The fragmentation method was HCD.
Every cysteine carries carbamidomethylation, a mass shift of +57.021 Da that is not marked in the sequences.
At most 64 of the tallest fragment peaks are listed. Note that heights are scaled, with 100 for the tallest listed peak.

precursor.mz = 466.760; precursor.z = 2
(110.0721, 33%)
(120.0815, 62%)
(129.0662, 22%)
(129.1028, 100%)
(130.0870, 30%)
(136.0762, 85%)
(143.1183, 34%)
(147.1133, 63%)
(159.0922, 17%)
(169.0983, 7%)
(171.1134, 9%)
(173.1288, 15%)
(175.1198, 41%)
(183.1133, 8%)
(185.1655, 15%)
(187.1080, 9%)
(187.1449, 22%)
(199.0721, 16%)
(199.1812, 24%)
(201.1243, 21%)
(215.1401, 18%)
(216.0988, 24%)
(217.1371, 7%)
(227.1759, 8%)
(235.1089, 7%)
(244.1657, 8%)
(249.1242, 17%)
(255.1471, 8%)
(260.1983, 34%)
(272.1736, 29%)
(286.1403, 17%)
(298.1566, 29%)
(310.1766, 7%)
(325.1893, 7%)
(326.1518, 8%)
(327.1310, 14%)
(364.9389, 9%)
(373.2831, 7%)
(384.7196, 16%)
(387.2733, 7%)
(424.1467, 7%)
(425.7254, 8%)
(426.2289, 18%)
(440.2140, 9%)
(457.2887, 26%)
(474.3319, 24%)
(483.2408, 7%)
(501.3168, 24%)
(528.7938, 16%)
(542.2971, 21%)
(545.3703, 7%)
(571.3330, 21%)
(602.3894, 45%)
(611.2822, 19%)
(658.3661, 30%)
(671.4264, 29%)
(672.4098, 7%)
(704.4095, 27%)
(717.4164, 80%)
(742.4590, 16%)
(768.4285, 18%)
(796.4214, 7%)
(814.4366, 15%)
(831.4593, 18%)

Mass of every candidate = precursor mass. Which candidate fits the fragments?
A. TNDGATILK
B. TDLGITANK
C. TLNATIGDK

TNDGATILK, labeled A.

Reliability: 99%
Assignments:
129.1028: y1-H2O
130.0870: y1-NH3
147.1133: y1
199.0721: b2-NH3
216.0988: b2
260.1983: y2
373.2831: y3
474.3319: y4
545.3703: y5
602.3894: y6
717.4164: y7
814.4366: y8-NH3
831.4593: y8